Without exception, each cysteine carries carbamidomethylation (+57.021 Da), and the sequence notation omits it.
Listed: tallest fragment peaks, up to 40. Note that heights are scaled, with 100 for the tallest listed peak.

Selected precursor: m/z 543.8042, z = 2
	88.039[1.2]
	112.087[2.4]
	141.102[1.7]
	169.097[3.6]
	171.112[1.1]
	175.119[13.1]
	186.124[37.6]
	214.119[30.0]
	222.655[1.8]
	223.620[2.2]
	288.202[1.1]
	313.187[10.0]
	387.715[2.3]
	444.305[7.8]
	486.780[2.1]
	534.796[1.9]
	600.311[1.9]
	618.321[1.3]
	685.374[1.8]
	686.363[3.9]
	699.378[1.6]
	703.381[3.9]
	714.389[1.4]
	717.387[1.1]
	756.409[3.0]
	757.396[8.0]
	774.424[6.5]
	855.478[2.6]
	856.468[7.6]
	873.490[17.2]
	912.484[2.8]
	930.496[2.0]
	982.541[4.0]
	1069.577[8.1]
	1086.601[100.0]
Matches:
1. NVVAGSDLRR (firm)
Formula: C44H79N17O15
Calculated monoisotopic mass: 1085.5942 Da
Cleavages seen: 6 of 9
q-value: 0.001
Measured neutral mass: 1085.594 Da
Residues whose order the peaks leave open: G5-D7, L8-R9
Assigned peaks:
y1	175.119
y3	444.305
y6	703.381
y7	774.424
y7++	387.715
y8	873.490
y9++	486.780
b2	214.119
b3	313.187
b9	912.484
y6-H2O	685.374
y6-NH3	686.363
y7-H2O	756.409
y7-NH3	757.396
y8-H2O	855.478
y8-NH3	856.468
a2	186.124
prec-H2O++	534.796
prec	1086.601
int. VA	171.112
Imm-D	88.039
Imm-R-NH3	112.087

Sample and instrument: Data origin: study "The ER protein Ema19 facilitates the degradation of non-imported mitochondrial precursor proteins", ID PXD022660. Species listed for the study: Chlamydomonas reinhardtii and Saccharomyces cerevisiae. Conditions of this sample: material: cell lysate; medium: full medium with 2% glucose; extract: GFP-Trap co-immunoprecipitation, on-bead tryptic digest. Proteolytic enzyme: trypsin. Run on Q Exactive HF. Fragment peaks have been charge-reduced to 1+ wherever their charge could be determined.